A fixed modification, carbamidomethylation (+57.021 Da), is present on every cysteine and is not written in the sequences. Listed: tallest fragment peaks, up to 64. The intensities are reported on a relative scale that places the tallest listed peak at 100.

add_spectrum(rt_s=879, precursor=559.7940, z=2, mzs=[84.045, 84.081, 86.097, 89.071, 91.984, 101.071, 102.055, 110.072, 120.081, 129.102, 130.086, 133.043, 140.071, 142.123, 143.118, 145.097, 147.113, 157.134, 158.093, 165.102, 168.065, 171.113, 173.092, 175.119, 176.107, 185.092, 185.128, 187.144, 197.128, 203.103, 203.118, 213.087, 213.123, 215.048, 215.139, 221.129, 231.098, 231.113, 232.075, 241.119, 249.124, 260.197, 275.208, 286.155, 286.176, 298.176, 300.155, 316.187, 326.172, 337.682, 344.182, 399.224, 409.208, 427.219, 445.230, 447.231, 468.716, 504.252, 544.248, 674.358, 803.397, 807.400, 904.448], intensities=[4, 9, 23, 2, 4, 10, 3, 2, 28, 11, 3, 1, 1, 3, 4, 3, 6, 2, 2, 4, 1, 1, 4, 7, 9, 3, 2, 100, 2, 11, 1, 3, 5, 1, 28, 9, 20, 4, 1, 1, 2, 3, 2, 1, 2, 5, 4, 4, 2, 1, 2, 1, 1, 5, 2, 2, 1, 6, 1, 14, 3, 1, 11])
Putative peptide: TITELGGGGGTR (99%)
Mods: none | Molecular formula: C45H79N15O18 | Theoretical neutral mass: 1117.5728 Da | Mass error: +0.6 ppm | Bonds covered: 6 of 11 | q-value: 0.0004 | Precursor neutral mass: 1117.573 Da | Order taken from the database: T1-I2, L5-G6, G8-T11
Marked peaks: 84.045: immonium E-H2O, 86.097: immonium L/I, 102.055: immonium E, 143.118: int(LG-CO), 158.093: y1-NH3, 171.113: int(LG), 175.119: y1, 187.144: a2, 197.128: b2-H2O, 203.103: int(TE-CO), 213.087: int(TE-H2O), 215.139: b2, 231.098: int(TE), 298.176: b3-H2O, 300.155: int(ELG), 316.187: b3, 326.172: int(ITE-H2O), 337.682: y8(2+), 344.182: int(ITE), 427.219: b4-H2O, 445.230: b4, 447.231: y5, 504.252: y6, 544.248: y7-NH3, 674.358: y8, 803.397: y9, 904.448: y10

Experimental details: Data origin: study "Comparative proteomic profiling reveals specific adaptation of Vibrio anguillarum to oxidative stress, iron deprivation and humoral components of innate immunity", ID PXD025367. Sample conditions: organism: Vibrio anguillarum. Proteins were cut into peptides with trypsin. Recorded with HCD fragmentation (instrument: Q Exactive).